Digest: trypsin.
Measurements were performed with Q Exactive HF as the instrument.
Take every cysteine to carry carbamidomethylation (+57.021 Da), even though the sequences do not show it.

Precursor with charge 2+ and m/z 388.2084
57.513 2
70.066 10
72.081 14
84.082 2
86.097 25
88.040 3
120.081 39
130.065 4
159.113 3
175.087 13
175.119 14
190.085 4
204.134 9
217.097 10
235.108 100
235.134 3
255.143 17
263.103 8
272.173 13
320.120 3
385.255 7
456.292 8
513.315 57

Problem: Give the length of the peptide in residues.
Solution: 7 residues.

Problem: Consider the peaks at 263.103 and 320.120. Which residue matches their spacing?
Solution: gap=57.017; residue=glycine (G); residue mass=57.021

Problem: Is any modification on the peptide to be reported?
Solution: No modifications to list.

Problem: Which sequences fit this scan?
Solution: DFGALPR, probability 0.99

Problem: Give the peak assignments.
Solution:
mz,ion
175.119,y1
272.173,y2
385.255,y3
456.292,y4
513.315,y5
263.103,b2
320.120,b3
255.143,y2-NH3
88.040,a1
235.108,a2
70.066,imm P
86.097,imm L/I
120.081,imm F